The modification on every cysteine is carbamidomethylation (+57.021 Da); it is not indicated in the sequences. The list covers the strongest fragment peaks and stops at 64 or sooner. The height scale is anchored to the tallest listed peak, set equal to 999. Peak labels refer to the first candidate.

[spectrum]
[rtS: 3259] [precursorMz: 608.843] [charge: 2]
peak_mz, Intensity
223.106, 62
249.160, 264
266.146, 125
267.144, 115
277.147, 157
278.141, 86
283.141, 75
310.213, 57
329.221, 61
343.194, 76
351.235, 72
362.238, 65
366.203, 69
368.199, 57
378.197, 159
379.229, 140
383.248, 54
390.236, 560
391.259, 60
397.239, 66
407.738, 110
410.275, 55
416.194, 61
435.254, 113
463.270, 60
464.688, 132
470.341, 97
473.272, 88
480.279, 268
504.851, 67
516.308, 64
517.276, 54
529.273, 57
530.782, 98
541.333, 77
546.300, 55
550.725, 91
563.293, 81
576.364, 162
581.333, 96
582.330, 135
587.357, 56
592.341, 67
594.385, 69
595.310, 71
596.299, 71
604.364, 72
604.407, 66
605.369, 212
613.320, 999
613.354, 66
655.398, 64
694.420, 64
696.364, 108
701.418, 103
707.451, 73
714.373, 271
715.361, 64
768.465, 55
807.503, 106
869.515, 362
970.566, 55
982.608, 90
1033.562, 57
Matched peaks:
* 613.320 = y_6
* 714.373 = y_7
* 390.236 = b_3
* 604.364 = b_5
* 701.418 = b_6
* 869.515 = b_8
* 982.608 = b_9
* 595.310 = y_6-H2O
* 696.364 = y_7-H2O
* 249.160 = a_2
* 362.238 = a_3
Sequences that fit:
* LYLITPPALTD (confidence 0.99)
Elemental formula: C58H93N11O17
Bond coverage: 6 of 10
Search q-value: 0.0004
Taxon: Caulobacter vibrioides
Cleavage: one end was not made by the enzyme

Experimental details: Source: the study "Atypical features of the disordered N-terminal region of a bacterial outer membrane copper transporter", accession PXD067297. Taxonomy: Caulobacter vibrioides NA1000. Recorded for this sample: strain: NA1000; medium: PYE. Enzyme: trypsin. The instrument was timsTOF Pro.